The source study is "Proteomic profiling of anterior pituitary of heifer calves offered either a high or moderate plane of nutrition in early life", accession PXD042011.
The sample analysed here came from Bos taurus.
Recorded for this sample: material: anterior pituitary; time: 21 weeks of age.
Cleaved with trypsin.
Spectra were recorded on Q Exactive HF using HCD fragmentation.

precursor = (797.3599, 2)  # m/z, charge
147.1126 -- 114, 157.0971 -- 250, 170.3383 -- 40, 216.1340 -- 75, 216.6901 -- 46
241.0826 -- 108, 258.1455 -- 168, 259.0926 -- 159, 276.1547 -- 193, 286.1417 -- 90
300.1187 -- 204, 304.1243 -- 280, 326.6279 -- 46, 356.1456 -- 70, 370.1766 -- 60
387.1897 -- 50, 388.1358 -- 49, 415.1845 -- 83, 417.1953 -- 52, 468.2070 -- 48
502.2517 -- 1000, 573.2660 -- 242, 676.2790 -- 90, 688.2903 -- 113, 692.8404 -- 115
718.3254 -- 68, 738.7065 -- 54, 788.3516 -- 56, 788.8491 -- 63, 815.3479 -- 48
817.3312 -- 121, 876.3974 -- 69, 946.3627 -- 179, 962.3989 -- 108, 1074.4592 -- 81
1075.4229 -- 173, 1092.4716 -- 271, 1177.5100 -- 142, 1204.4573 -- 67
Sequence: ETSVSKEDTDPEEK
P(correct): 90%
Mods: none; Elemental formula: C64H104N16O31; Mass error: -0.1 ppm; Matched intensity: 59%; Backbone bonds with an ion: 6 of 13; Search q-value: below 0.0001; Protein match: PC4 and SFRS1-interacting protein (PSIP1, Q8MJG1); Position in protein: 114-127; Organism: Bos taurus; Order not shown by the fragments: E1-V4, S5-K6, E7-D8, T9-D10, P11-E12
Assigned peaks: 147.1126: y1, 216.1340: int(SK), 241.0826: int(EE-18), 258.1455: y2-18, 259.0926: int(EE), 276.1547: y2, 300.1187: b3-18, 356.1456: int(PEE), 387.1897: y3-18, 417.1953: b4, 502.2517: y4, 718.3254: y6, 788.3516: prec-18^2, 788.8491: prec-17^2, 815.3479: y7-18, 876.3974: b8, 962.3989: y8, 1074.4592: b10-18, 1092.4716: b10, 1177.5100: y10